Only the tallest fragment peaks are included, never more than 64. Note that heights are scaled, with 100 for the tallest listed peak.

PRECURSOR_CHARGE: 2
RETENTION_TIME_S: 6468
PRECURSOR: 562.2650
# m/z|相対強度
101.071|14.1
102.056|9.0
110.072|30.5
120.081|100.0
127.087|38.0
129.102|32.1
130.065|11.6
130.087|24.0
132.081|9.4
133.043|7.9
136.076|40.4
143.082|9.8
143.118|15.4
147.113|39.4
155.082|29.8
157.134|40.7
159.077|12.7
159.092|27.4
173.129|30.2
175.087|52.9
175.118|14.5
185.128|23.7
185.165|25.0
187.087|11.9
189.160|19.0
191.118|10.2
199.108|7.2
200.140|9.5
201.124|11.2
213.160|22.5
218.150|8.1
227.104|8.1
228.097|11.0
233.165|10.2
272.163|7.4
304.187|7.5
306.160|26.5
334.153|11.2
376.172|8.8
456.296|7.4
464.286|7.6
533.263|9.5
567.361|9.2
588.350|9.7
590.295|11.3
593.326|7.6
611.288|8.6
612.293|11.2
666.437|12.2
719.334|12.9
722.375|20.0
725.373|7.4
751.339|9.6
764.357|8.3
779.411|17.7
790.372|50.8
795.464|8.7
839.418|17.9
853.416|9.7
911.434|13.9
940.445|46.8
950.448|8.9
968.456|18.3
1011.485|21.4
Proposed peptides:
* FWAEGWEAK	99%
Molecular formula: C55H70N12O14 | Monoisotopic mass: 1122.5134 Da | Intensity explained: 32% | Bond coverage: 6 of 8
Ions assigned: immonium E = 102.056 | immonium F = 120.081 | y1-H2O+ = 129.102 | y1-NH3+ = 130.087 | y1+ = 147.113 | immonium W = 159.092 | y2-H2O+ = 200.140 | y2-NH3+ = 201.124 | y2+ = 218.150 | a2+ = 306.160 | b2+ = 334.153 | y4+ = 533.263 | y5+ = 590.295 | y6+ = 719.334 | y7+ = 790.372

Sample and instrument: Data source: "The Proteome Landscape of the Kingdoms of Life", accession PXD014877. Conditions of this sample: organism: Gallus gallus; fraction: high-pH fraction 7. Enzyme used for proteolysis: trypsin. Mass spectrometer Q Exactive, fragmentation HCD.